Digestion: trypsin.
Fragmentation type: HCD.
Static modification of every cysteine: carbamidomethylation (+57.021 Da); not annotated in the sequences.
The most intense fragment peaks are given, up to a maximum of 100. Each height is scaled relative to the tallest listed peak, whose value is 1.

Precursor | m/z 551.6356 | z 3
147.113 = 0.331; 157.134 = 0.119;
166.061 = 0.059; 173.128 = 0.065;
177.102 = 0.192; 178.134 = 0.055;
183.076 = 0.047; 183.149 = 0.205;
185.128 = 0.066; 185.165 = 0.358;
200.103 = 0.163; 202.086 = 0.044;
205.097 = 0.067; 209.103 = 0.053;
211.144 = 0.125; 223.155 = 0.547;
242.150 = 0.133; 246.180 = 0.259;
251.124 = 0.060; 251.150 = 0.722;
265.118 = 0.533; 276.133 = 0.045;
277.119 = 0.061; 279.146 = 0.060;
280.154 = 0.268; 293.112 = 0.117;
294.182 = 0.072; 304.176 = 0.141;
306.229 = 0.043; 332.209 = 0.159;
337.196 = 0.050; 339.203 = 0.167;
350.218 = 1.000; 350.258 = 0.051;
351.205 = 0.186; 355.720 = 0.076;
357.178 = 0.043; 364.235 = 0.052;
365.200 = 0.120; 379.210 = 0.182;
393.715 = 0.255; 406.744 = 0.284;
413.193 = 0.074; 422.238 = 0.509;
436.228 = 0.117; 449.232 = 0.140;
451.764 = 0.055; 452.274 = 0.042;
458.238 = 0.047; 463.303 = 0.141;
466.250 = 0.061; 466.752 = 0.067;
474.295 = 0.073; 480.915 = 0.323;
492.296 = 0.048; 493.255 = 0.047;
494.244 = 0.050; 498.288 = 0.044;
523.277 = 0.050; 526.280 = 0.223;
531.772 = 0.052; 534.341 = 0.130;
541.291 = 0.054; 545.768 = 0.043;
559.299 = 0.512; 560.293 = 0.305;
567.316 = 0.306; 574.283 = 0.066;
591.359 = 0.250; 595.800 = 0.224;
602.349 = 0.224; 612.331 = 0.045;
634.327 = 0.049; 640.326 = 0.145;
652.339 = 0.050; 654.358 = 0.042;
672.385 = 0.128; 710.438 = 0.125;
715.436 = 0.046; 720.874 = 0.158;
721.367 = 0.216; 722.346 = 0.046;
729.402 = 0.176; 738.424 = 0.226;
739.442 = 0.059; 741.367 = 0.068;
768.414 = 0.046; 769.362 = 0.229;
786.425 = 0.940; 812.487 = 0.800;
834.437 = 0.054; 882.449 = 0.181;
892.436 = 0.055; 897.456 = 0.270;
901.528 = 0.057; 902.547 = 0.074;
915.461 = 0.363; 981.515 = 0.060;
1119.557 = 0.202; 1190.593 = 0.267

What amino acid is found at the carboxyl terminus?
Lysine, written K.

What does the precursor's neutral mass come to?
Take the m/z, subtract 1.00728, multiply what remains by 3, and you get 1651.885 Da.

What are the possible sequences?
VIHLAGFEGGLHAGFK - confident, 99%

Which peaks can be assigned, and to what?
147.113: y1
157.134: LA-CO internal
177.102: GF-CO internal
185.128: LA internal
185.165: a2
205.097: GF internal
209.103: HA internal
223.155: IH-CO internal
242.150: LAG internal
251.150: IH internal
276.133: AGF internal
277.119: FE internal
280.154: y5++
294.182: y2
332.209: b3-H2O
350.218: b3
351.205: y3
357.178: EGGL internal
364.235: IHL internal
365.200: y7++
379.210: HLAG internal
393.715: y8++
413.193: HAGF internal
422.238: y4
449.232: y9-H2O++
458.238: y9++
463.303: b4
480.915: y14+++
531.772: y10++
534.341: b5
559.299: y5
591.359: b6
595.800: y12++
652.339: y13++
672.385: y6
710.438: a7
720.874: y14++
729.402: y7
738.424: b7
768.414: y15-H2O++
786.425: y8
897.456: y9-H2O
915.461: y9
981.515: b10
1119.557: y11
1190.593: y12